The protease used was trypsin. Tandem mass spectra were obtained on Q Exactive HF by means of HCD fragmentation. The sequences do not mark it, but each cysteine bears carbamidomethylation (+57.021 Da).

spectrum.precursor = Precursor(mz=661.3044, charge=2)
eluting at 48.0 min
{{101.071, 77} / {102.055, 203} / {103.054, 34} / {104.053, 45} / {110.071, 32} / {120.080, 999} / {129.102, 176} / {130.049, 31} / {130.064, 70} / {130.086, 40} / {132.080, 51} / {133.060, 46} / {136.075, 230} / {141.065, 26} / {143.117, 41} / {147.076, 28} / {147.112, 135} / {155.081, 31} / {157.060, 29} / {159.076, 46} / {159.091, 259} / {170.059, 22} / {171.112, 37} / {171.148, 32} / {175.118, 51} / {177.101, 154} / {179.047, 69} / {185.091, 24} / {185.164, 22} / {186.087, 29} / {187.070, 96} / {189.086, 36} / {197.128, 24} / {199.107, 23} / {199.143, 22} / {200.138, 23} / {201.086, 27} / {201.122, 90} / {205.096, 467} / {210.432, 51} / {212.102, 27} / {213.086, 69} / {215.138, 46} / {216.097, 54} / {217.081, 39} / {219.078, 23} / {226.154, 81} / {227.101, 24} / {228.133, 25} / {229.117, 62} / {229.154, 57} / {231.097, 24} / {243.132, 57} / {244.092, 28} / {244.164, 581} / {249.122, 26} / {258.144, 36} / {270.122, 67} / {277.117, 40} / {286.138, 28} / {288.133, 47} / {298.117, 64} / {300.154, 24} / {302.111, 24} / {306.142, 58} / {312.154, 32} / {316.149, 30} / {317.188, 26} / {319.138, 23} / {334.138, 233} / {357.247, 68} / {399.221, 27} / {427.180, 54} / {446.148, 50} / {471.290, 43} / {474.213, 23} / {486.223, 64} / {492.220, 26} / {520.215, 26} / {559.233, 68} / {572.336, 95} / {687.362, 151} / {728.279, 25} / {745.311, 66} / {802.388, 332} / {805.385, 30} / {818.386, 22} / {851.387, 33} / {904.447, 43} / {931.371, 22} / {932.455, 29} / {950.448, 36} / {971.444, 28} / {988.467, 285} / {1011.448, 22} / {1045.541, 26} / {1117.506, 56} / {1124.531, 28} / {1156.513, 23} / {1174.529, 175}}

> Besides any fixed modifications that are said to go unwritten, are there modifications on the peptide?
Modifications to report: none.

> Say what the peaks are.
ion	m/z
y1+	147.112
y2+	244.164
y3+	357.247
y4+	471.290
y5+	572.336
y6+	687.362
y7+	802.388
y8+	988.467
y9+	1117.506
y10+	1174.529
b2+	205.096
b3+	334.138
b4+	520.215
y1-H2O+	129.102
y1-NH3+	130.086
y2-H2O+	226.154
y8-NH3+	971.444
y8-NH3++	486.223
y10-H2O+	1156.513
a2+	177.101
a3+	306.142
a4+	492.220
int(GE-CO)	159.076
int(GE)	187.070
int(DT-CO)	189.086
int(NL-CO)	200.138
int(TN)	216.097
int(DT)	217.081
int(NL)	228.133
int(WD)	302.111
int(DDTN)	446.148
E immonium	102.055
F immonium	120.080
W immonium	159.091

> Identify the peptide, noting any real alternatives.
#1 FGEWDDTNLPK, probability 99%

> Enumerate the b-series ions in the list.
b2, b3 and b4.

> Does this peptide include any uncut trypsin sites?
Zero.

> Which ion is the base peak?
The peak at m/z 120.080 is the ion F immonium, which here means the immonium ion of phenylalanine.